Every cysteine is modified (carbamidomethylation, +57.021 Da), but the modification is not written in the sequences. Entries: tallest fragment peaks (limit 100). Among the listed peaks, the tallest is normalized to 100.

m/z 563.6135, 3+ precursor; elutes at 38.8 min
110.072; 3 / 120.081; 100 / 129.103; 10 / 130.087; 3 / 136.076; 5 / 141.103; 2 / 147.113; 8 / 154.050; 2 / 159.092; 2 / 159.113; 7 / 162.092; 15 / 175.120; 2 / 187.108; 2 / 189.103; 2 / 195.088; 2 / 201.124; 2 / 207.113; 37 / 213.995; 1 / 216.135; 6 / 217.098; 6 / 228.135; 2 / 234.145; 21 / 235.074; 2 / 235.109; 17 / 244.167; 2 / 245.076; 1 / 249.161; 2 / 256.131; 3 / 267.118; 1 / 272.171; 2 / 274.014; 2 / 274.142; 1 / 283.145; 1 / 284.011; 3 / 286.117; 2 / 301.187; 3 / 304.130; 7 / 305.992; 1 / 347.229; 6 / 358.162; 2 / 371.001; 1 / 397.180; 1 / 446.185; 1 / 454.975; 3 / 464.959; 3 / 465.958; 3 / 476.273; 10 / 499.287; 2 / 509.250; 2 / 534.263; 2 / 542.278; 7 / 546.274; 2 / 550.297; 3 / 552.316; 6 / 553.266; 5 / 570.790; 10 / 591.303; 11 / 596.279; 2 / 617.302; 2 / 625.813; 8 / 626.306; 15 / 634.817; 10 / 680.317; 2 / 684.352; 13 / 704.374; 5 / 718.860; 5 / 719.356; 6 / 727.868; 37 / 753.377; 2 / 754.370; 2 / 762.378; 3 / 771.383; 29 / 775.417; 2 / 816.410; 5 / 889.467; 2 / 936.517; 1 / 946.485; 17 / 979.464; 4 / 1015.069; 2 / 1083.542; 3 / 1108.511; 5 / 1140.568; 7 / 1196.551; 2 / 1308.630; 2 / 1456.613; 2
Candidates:
- FSSVQGHGNAIDEISK	0.99
Modified residues: none
Formula: C72H113N21O26
Share of listed intensity explained: 78%
Cleavages seen: 14 of 15
Protein match: Macrophage scavenger receptor types I and II (MSR1, P21757)
Protein's organism: Homo sapiens
Observed mass: 1687.819 Da
Order not fixed by the main ion series: A10-I11
Peak assignments:
* 147.11 = y1
* 234.15 = y2
* 347.23 = y3
* 476.27 = y4
* 591.30 = y5
* 775.42 = y7
* 889.47 = y8
* 946.49 = y9
* 1083.54 = y10
* 542.28 = y10^2
* 1140.57 = y11
* 570.79 = y11^2
* 634.82 = y12^2
* 684.35 = y13^2
* 727.87 = y14^2
* 771.38 = y15^2
* 235.11 = b2
* 129.10 = y1-H2O
* 130.09 = y1-NH3
* 216.14 = y2-H2O
* 625.81 = y12-H2O^2
* 626.31 = y12-NH3^2
* 718.86 = y14-H2O^2
* 719.36 = y14-NH3^2
* 762.38 = y15-H2O^2
* 217.10 = b2-H2O
* 304.13 = b3-H2O
* 207.11 = a2
* 159.11 = int. SV-CO
* 187.11 = int. SV
* 195.09 = int. GH
* 201.12 = int. IS
* 228.14 = int. VQ
* 245.08 = int. DE
* 256.13 = int. SSV-H2O
* 274.14 = int. SSV
* 358.16 = int. IDE
* 110.07 = Imm-H
* 120.08 = Imm-F

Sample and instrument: Derived from Homo sapiens. Dissociation method: HCD.